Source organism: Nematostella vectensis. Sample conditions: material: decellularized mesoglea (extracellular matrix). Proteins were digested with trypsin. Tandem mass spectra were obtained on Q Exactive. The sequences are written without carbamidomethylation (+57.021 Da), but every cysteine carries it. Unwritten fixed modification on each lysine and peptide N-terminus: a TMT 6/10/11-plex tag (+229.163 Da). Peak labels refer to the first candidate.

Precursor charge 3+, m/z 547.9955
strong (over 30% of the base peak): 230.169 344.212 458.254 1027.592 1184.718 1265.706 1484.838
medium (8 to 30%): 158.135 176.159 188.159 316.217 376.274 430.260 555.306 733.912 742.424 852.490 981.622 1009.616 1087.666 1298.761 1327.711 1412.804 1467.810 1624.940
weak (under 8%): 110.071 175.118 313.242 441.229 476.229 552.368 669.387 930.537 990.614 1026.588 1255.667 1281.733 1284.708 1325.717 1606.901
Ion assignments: cleaved tag = 230.169, y6 = 1184.718, b2 = 458.254, b1 = 344.212, b5 = 1009.616, y5 = 1087.666, a2 = 430.260, y7 = 1298.761, y1 = 376.274, a1 = 316.217, b3 = 555.306, a5 = 981.622, y4 = 990.614, internal PPK = 552.368, b2-NH3 = 441.229, y7-NH3 = 1281.733
Potential peptides:
  NNPPKPCK | 99%
Elemental formula: C64[13C]12H127N16[15N]3O18S | Calculated mass: 1640.9641 Da | Error: +0.4 ppm | Intensity explained: 49% | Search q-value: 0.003